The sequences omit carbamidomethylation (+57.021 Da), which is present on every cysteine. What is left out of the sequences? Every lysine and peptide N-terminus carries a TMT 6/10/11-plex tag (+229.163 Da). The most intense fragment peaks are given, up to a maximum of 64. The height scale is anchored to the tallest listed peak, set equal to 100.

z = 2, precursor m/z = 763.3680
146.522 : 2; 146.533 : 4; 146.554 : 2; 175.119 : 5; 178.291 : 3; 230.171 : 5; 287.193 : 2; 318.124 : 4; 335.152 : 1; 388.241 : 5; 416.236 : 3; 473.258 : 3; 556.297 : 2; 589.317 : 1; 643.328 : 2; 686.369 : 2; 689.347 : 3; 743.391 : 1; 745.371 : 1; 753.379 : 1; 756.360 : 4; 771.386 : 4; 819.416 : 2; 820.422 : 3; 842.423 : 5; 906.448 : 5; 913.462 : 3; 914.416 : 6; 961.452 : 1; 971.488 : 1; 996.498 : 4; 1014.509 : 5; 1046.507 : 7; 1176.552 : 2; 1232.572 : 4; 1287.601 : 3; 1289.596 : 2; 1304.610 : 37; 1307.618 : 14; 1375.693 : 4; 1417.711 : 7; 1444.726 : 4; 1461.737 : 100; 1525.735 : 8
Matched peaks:
| m/z | ion |
|---|---|
| 175.119 | y(1) |
| 335.152 | y(2) |
| 819.416 | y(7) |
| 906.448 | y(8) |
| 287.193 | b(1) |
| 416.236 | b(2) |
| 473.258 | b(3) |
| 318.124 | y(2)-17 |
| 1046.507 | y(10)-64 |
| 556.297 | b(4)-64 |
| 643.328 | b(5)-64 |
| 771.386 | b(6)-64 |
| 842.423 | b(7)-64 |
| 913.462 | b(8)-64 |
| 1014.509 | b(9)-64 |
| 388.241 | a(2) |
| 1525.735 | prec |
| 230.171 | intact tag |
| 820.422 | y(7)+i |
Top hit: GEGM(+15.99)SQAATICR
Est. probability: 90%
Modifications: oxidation on M4 | Chemical formula: C57[13C]4H105N18[15N]O22S2 | From protein: Fumarylacetoacetase (Fah, P35505) | Position in protein: 305-316 | Organism: Mus musculus

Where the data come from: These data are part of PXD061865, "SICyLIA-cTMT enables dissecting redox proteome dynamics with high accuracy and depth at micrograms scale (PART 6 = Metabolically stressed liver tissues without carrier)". The origin of the sample is Mus musculus. The sample: strain: C57BL/6J background; material: liver; tmt channels: wild type and ob/ob mouse livers. Digestion enzyme: trypsin. Run on Orbitrap Fusion Lumos. Fragment m/z values are singly charged equivalents where a charge could be assigned, and as recorded otherwise.